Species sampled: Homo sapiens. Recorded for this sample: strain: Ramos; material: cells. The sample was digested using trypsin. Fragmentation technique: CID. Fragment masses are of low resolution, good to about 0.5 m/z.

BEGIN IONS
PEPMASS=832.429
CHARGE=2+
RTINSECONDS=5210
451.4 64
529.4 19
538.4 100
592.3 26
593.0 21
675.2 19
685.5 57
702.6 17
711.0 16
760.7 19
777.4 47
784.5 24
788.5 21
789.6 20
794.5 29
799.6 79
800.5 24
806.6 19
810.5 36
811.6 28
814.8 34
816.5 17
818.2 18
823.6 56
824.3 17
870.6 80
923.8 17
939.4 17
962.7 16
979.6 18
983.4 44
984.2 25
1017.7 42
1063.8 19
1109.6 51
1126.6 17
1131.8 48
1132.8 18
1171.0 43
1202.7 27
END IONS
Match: QDAFANFANFSK(+304.21) [secure]
Molecular formula: C70[13C]7H111N17[15N]2O22
Calculated mass: 1662.8327 Da
Explained intensity: 55%
Cleavages seen: 9 of 11
Protein match: Clathrin interactor 1 (CLINT1, Q14677)
Organism: Homo sapiens
Precursor neutral mass: 1662.843 Da
Interpreted peaks: y1 = 451.4, y2 = 538.4, y3 = 685.5, y10++ = 711.0, b7-NH3 = 777.4, b7 = 794.5, y4 = 799.6, y4 isotope = 800.5, p-H2O++ = 823.6, y5 = 870.6, b9 = 979.6, y6 = 1017.7, b10 = 1126.6, y7 = 1131.8, y7 isotope = 1132.8, y8 = 1202.7